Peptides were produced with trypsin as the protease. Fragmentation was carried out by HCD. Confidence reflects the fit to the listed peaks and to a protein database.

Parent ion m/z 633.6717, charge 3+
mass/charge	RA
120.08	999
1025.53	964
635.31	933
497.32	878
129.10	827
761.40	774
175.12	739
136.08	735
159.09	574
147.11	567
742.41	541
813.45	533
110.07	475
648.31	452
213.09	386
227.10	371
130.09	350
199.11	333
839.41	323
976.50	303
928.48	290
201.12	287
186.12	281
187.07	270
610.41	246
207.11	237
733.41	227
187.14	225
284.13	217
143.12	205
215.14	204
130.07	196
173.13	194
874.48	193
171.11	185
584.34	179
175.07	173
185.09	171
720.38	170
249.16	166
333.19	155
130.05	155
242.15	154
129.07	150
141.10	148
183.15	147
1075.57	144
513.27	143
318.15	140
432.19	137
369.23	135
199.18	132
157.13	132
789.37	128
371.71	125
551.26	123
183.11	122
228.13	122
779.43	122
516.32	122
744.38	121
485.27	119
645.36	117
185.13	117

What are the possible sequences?
1) LPHGDQLIPDAPELVER (confidence 99%)

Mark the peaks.
immonium H (110.07), y1 (175.12), a2 (183.15), int(PDA) (284.13), y6++ (371.71), y9++ (513.27), y4 (516.32), y5 (645.36), b6 (648.31), a7 (733.41), y6 (742.41), b7 (761.40), y7 (813.45), b8 (874.48), y8 (928.48), y9 (1025.53)
Probable co-eluting peptide: LSGGVAVIQVGAQTETELK (3+, m/z 634.02): y1 (147.11), b2 (201.12), b6 (485.27), b7 (584.34), y6 (720.38), y9 (976.50), y10 (1075.57)